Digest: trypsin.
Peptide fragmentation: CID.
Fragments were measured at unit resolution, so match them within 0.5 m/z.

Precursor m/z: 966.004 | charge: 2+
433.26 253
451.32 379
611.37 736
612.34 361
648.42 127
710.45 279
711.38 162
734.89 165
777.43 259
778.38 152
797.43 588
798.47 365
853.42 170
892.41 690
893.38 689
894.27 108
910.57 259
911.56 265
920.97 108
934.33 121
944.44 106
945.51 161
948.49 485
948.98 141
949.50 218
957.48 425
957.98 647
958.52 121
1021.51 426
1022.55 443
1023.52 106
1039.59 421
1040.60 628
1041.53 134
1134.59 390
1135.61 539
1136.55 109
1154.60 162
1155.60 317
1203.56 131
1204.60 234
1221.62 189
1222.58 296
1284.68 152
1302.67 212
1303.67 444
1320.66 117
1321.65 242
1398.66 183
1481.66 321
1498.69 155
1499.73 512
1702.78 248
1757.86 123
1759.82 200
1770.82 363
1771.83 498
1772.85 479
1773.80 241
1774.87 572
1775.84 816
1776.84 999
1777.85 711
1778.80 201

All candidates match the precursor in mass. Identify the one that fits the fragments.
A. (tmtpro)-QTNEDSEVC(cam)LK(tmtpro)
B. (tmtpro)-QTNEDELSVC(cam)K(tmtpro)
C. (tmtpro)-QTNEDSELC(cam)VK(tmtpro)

Best fit: B

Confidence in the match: 0.99
Assignments: 433.26 b1, 451.32 y1, 611.37 y2, 612.34 y2 iso1, 648.42 b3, 710.45 y3, 711.38 y3 iso1, 777.43 b4, 778.38 b4 iso1, 797.43 y4, 798.47 y4 iso1, 892.41 b5, 910.57 y5, 957.48 precursor-18^2, 957.98 precursor-17^2, 1021.51 b6, 1039.59 y6, 1134.59 b7, 1154.60 y7, 1203.56 b8-18, 1204.60 b8-17, 1221.62 b8, 1302.67 b9-18, 1303.67 b9-17, 1320.66 b9, 1498.69 y10